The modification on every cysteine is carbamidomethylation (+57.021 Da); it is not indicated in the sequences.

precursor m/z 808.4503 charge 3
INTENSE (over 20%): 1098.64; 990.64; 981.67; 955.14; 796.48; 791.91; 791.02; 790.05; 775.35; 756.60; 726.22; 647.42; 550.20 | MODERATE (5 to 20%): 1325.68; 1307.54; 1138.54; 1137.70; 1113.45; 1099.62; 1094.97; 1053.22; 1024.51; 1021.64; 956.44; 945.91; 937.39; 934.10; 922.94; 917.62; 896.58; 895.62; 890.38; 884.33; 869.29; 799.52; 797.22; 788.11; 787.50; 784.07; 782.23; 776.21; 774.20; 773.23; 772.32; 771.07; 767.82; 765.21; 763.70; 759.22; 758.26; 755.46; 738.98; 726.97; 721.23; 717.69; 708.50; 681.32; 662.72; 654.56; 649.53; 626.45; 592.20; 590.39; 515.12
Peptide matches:
#1 GDGTLAPVAIELSTPLLQGGLTTAK | strong
Mods: none; Precursor mass error: -1.2 ppm; Matched intensity: 27%; Backbone bonds with an ion: 11 of 24; Precursor neutral mass: 2422.329 Da
Assignments:
515.12: b6
590.39: y6
647.42: y7
765.21: y15++
775.35: y8
776.21: y8 isotope
782.23: b9
917.62: b19++
945.91: b20++ or y19-H2O++
955.14: y19++
990.64: y20++
1024.51: b11
1053.22: b22++
1098.64: y11
1099.62: y11 isotope
1137.70: b12
1138.54: b12 isotope
1325.68: b14

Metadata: Digestion enzyme: trypsin. Fragmentation by CID. The fragment scans are low resolution (about ±0.5 m/z).